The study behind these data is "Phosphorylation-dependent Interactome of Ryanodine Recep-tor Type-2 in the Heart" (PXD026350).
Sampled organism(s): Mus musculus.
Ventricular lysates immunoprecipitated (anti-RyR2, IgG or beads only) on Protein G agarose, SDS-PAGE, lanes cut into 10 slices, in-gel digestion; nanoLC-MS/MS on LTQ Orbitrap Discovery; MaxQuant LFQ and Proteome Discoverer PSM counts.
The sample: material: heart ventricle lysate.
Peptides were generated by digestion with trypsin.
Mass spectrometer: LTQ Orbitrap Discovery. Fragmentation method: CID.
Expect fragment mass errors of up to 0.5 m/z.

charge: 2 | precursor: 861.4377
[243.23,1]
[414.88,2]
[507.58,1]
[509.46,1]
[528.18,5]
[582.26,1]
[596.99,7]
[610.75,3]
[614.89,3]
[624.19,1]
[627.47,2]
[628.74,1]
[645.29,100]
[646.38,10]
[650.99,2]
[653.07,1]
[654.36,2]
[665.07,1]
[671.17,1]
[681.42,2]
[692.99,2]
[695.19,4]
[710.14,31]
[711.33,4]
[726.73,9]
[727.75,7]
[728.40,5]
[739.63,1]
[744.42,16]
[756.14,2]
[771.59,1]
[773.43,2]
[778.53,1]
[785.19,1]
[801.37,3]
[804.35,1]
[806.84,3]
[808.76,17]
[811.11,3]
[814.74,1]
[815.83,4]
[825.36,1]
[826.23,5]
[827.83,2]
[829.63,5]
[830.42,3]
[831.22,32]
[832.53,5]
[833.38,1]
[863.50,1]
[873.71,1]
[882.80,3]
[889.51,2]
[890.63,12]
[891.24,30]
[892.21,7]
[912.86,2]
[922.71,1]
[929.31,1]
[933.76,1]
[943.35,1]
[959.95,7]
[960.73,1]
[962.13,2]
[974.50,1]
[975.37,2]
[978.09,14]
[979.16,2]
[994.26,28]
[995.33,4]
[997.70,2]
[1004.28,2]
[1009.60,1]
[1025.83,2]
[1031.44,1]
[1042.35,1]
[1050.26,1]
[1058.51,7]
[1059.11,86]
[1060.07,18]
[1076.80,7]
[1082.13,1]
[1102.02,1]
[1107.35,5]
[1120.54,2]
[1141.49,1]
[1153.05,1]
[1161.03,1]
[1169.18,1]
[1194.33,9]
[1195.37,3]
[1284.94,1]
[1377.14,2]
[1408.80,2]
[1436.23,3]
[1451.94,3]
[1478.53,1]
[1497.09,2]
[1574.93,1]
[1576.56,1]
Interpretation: [+57.0215]-IDELSLYSVPEGQSK [0.70]
Fragment matches:
645.29 y6
831.22 y8
710.14 b6-H2O
891.24 b7
994.26 y9
744.42 y7
978.09 b8
646.38 y6 M+1
1194.33 y11
596.99 b5-H2O
892.21 b7 M+1
728.40 b6
1107.35 y10
528.18 b4
995.33 y9 M+1
711.33 b6-H2O M+1
1195.37 y11 M+1
414.88 b3
979.16 b8 M+1